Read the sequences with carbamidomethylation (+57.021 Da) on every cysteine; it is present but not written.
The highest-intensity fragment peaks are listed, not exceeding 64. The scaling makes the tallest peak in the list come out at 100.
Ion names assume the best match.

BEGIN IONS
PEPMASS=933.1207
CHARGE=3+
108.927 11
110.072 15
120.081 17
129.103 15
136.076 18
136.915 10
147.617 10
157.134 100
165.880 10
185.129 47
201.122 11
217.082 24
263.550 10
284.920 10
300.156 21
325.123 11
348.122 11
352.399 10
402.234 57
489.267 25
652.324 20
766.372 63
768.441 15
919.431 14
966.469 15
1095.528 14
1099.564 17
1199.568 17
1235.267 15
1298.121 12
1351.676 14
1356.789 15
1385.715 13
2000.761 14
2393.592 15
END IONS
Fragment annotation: y4 (402.23); y5 (489.27); y6 (652.32); y13 (1351.68); b2 (185.13); b3 (300.16); b10 (1095.53); b18^2 (966.47); y1-H2O (129.10); y24-H2O^2 (1298.12); a2 (157.13); internal DT (217.08); Imm-H (110.07); Imm-Y (136.08)
Candidates:
1) ALDTPVMVHMDHVSAVLDVDYSPTGK (prob. 0.90)
Mods: none
Share of listed intensity explained: 55%
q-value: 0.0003
Protein's organism: Homo sapiens
Order not shown by the fragments: A1-L2, T4-M10, D11-V13, S14-D18, V19-D20, P23-K26

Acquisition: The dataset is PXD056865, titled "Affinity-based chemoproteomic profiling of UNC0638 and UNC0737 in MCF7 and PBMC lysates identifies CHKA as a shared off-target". The origin of the sample is Homo sapiens. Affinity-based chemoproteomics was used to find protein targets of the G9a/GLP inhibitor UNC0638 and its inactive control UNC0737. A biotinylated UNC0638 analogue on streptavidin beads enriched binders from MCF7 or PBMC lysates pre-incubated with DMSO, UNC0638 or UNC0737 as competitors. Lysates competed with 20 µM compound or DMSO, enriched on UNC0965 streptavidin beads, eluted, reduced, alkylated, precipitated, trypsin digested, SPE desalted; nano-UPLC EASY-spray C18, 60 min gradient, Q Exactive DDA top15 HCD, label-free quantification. Conditions of this sample: strain: MCF7; material: whole cell lysate; extract: affinity pull-down on immobilised UNC0965 (biotinylated UNC0638). Protease used: trypsin. Instrument of acquisition: Q Exactive. Fragments with a clear isotope pattern were recalculated as singly charged ions.